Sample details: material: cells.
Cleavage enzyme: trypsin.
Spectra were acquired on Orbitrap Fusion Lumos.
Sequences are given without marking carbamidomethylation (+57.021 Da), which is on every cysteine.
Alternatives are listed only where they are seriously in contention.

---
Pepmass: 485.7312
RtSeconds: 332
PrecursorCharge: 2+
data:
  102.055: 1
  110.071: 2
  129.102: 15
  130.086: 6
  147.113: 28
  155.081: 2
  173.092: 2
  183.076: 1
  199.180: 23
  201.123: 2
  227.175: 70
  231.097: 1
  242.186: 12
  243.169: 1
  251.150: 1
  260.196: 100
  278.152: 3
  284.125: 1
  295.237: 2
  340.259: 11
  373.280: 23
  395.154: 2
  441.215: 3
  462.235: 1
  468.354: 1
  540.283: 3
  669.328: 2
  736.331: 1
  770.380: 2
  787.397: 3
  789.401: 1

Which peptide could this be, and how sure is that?
EATEVYMK (confidence 0.99)

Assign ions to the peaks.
{"102.055": "a1", "129.102": "y1-18", "130.086": "y1-17", "147.113": "y1", "173.092": "a2", "183.076": "b2-18", "278.152": "y2", "284.125": "b3-18", "441.215": "y3", "540.283": "y4", "669.328": "y5", "770.380": "y6"}